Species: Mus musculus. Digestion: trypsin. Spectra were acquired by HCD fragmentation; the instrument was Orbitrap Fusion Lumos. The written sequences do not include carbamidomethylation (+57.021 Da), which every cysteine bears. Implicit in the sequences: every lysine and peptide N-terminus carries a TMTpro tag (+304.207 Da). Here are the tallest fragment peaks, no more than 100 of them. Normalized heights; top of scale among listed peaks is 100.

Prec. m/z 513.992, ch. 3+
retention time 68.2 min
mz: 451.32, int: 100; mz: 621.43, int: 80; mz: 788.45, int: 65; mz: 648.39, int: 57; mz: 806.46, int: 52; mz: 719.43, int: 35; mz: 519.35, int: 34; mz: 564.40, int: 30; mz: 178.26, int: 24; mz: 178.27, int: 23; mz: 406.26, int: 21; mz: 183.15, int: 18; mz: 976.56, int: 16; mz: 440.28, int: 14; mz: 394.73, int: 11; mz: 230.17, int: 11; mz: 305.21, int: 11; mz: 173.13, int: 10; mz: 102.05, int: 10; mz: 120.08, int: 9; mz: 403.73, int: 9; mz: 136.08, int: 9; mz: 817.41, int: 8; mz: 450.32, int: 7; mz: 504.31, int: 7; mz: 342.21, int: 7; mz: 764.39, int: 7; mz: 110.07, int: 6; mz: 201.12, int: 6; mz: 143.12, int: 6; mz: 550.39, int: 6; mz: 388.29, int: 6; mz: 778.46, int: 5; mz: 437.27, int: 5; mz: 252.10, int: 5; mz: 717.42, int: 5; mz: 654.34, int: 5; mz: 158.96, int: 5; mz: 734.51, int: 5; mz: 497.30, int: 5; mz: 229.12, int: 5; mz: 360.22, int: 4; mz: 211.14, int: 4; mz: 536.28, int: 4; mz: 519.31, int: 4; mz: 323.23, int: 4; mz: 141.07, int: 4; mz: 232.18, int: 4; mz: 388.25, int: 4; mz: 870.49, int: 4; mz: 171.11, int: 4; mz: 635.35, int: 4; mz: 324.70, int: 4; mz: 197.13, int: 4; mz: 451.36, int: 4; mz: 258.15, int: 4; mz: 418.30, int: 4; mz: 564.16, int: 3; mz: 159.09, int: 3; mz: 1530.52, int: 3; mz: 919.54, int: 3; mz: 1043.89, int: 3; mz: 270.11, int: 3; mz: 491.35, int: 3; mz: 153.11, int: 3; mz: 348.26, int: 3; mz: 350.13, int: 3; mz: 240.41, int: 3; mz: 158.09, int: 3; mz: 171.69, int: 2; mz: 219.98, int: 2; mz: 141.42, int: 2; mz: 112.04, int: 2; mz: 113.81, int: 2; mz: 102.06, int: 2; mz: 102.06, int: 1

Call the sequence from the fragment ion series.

The uncharged mass of the precursor at m/z 513.992 (3+) is 1538.954 Da.

y series, C-terminal end first, starting from the mass of water plus a proton (19.018):
y1 451.32: +432.30 = K(+304.21)
y2 564.40: +113.08 = L/I
y3 621.43: +57.03 = G
y4 734.51: +113.08 = L/I
MH+ exceeds the last y ion by 805.45, corresponding to a stretch that the mass alone does not identify

b series, reading in from the N-terminus, initial value a proton (1.007):
b1 406.26: +405.25 = T with the terminal +304.21
b2 519.35: +113.09 = L/I
b3 648.39: +129.04 = E
b4 719.43: +71.04 = A
b5 806.46: +87.03 = S
b6 919.54: +113.08 = L/I
b7 976.56: +57.02 = G
How far from the last b ion to MH+ minus water? 545.39 = a gap consistent with K(+304.21) + L/I

The matching sequence is TLEASLGLK, which has a calculated mass of 1538.953 Da. The steps do not tell L from I, so the letters chosen there are not shown by the ladders.

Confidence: confident
Ions assigned: 451.32 is y1, 564.40 is y2, 621.43 is y3, 734.51 is y4, 406.26 is b1, 519.35 is b2, 648.39 is b3, 719.43 is b4, 806.46 is b5, 919.54 is b6, 976.56 is b7, 788.45 is b5-H2O, 491.35 is a2, 778.46 is a5, 143.12 is int(LG-CO), 171.11 is int(LG), 173.13 is int(SL-CO), 201.12 is int(SL), 258.15 is int(SLG), 102.05 is imm. E, 305.21 is tag ion